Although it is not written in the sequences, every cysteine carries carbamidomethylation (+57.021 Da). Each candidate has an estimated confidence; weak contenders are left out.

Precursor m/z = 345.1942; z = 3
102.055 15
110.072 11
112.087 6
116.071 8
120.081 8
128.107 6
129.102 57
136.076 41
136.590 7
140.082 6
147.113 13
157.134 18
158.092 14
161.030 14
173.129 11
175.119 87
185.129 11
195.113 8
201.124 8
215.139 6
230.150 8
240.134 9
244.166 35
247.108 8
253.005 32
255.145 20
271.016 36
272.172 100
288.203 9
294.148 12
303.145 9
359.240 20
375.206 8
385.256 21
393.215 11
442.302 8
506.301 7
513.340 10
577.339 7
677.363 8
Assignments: 102.055 (imm. E), 112.087 (imm. R-NH3), 136.076 (imm. Y), 136.590 (y2²⁺), 158.092 (y1-NH3), 175.119 (y1), 255.145 (y2-NH3), 272.172 (y2), 385.256 (y3), 677.363 (y5)
Proposed sequence: VKEYELPR
How sure: fairly confident
Formula: C47H76N12O14 | Monoisotopic mass: 1032.5604 Da | Measured neutral mass: 1032.561 Da

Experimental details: The sample analysed here came from Macrostomum lignano. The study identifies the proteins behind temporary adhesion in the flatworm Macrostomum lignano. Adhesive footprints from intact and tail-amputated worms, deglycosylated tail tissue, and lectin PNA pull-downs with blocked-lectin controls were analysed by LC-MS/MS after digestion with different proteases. Recorded for this sample: strain: DV1. enzyme=trypsin. Data were collected with HCD fragmentation on Q Exactive.